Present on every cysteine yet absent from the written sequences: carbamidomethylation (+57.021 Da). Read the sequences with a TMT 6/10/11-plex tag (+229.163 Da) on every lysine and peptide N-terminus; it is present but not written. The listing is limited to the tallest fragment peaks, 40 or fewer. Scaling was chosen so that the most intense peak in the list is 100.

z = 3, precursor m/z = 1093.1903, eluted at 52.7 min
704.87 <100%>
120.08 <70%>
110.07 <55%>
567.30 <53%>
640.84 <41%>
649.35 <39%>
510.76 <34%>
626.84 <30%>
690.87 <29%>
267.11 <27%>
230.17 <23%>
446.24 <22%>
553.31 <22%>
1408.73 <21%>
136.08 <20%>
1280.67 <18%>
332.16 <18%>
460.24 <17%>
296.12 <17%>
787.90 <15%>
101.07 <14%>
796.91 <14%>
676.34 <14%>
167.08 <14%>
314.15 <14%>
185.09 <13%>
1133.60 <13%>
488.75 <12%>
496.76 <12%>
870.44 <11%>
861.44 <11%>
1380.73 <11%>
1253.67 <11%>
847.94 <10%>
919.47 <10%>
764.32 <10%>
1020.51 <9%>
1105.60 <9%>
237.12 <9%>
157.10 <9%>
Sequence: FRCPETLFQPSFIGM[+15.9949]ESAGIHETTYN, 0.90
PTMs: oxidation on M15
Calculated mass: 3276.5423 Da
Cleavages seen: 9 of 25
Peptide ends: one end was not made by the enzyme
Residues whose order the peaks leave open: F1-E5, P10-S11, I13-I20, H21-T24, Y25-N26
Peaks accounted for: 296.12 -> y(2); 764.32 -> y(6); 919.47 -> b(5); 460.24 -> b(5)²⁺; 1020.51 -> b(6); 510.76 -> b(6)²⁺; 1133.60 -> b(7); 567.30 -> b(7)²⁺; 1280.67 -> b(8); 640.84 -> b(8)²⁺; 1408.73 -> b(9); 704.87 -> b(9)²⁺; 796.91 -> b(11)²⁺; 870.44 -> b(12)²⁺; 676.34 -> b(3)-NH3; 787.90 -> b(11)-H2O²⁺; 861.44 -> b(12)-H2O²⁺; 1105.60 -> a(7); 1380.73 -> a(9); 157.10 -> internal-PS-CO; 167.08 -> internal-PS-H2O; 185.09 -> internal-PS; 267.11 -> internal-HE; 314.15 -> internal-PSF-H2O; 332.16 -> internal-PSF; 101.07 -> imm. Q; 110.07 -> imm. H; 120.08 -> imm. F; 136.08 -> imm. Y; 230.17 -> intact tag

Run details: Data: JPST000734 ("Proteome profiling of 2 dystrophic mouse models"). Sample from Mus musculus. Sample details: strain: C57BL/6 background; material: tibialis anterior muscle; health: mixed: healthy and Duchenne muscular dystrophy models; time: 16 weeks of age; multiplexed genotypes: wild type, mdx, mdx52 (3 mice each); fraction: IEF fraction 64. The digest was prepared with trypsin. Acquired on Q Exactive with HCD.